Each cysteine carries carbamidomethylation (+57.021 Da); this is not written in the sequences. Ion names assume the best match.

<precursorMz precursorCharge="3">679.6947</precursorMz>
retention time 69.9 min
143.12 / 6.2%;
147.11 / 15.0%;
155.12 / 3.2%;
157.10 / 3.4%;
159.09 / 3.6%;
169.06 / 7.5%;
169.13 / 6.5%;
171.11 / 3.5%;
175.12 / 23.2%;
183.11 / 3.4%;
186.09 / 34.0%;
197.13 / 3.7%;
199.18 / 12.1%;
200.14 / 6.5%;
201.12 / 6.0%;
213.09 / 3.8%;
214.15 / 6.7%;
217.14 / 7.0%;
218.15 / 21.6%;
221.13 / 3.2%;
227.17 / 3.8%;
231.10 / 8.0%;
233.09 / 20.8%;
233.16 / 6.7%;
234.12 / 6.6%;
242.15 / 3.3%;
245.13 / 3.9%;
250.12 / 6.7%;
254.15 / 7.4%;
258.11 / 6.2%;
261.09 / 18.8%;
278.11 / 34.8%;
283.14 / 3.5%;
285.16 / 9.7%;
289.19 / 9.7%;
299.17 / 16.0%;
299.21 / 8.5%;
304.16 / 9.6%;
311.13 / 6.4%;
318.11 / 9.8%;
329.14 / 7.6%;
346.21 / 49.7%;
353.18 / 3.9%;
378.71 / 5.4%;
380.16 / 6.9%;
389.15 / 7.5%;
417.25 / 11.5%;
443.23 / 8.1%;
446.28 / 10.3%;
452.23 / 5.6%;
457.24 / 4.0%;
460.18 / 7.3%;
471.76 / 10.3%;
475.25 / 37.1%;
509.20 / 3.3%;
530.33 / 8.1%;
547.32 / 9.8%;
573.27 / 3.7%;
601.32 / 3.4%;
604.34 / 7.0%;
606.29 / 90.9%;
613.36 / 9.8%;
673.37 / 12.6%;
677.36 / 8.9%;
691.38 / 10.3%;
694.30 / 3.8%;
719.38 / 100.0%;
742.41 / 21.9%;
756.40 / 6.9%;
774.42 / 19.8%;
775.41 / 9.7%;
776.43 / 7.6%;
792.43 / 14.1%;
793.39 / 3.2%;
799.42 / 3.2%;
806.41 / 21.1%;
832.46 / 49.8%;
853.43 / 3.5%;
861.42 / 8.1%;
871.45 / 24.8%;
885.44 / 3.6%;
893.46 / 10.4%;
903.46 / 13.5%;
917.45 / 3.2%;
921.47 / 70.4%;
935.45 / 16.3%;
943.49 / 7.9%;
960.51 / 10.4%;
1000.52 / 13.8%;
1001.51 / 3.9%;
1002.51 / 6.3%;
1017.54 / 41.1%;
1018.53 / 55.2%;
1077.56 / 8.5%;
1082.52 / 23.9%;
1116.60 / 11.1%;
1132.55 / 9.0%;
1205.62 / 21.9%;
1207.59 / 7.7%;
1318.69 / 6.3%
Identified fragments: 147.11: y1, 218.15: y2, 289.19: y3, 346.21: y4, 475.25: y5, 606.29: y6, 719.38: y7, 832.46: y8, 960.51: y9, 1017.54: y10, 1116.60: y11, 299.21: b3, 446.28: b4, 547.32: b5, 604.34: b6, 691.38: b7, 792.43: b8, 921.47: b9, 1077.56: b11, 1205.62: b12, 200.14: y2-H2O, 201.12: y2-NH3, 457.24: y5-H2O, 943.49: y9-NH3, 471.76: y9-H2O(2+), 1000.52: y10-NH3, 673.37: b7-H2O, 774.42: b8-H2O, 903.46: b9-H2O, 143.12: int. VA-CO, 157.10: int. VG, 171.11: int. VA, 186.09: int. GQ, 199.18: int. LI-CO, 213.09: int. TE-H2O, 214.15: int. QL-CO, 217.14: int. IM-CO, 227.17: int. LI, 231.10: int. TE, 242.15: int. QL, 245.13: int. IM, 258.11: int. EGA, 261.09: int. ME, 285.16: int. VGQ, 299.17: int. GQL, 318.11: int. MEG, 329.14: int. EGAA, 389.15: int. MEGA
Proposed peptides:
- KVAFTGSTEVGQLIMEGAAK	near certain
Mods: none
Elemental formula: C89H149N23O29S
Intensity explained: 63%
Cleavages seen: 17 of 19
Protein: Omega-crystallin (DPMN_143512, A0A9D4GGH5)
Protein positions: 236-255
Taxon: Dreissena polymorpha
Observed mass: 2036.062 Da

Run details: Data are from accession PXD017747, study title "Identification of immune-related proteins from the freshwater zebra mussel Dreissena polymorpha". The sample analysed here came from Dreissena polymorpha. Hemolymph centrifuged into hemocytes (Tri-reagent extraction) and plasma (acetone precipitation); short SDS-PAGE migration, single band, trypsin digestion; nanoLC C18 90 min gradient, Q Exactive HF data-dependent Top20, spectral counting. Enzyme: trypsin. The instrument was Q Exactive HF.